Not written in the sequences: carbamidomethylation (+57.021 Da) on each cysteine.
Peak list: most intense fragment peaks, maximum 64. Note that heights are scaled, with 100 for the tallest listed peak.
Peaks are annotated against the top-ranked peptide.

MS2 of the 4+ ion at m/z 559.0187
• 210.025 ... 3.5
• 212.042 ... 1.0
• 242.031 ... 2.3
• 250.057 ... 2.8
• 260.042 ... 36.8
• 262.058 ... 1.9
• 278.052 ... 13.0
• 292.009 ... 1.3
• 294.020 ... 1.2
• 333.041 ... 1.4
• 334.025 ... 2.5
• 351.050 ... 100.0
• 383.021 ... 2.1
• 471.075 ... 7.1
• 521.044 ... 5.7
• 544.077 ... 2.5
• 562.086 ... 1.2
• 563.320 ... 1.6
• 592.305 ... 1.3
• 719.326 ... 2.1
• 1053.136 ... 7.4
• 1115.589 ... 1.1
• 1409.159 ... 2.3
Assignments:
  563.32 y(5)+
Sequences that fit:
  SAGLENSHVDMTEDAITALMK (prob. 60%)
Neutral mass: 2232.046 Da

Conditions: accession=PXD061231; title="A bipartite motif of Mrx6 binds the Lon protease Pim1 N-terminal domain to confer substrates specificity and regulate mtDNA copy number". Source species: Saccharomyces cerevisiae. The sample: material: mitochondria. Protein digestion was performed with trypsin. The instrument in this experiment was impact II. The peak lists were processed by MaxQuant, which moves fragments of known charge to their 1+ m/z.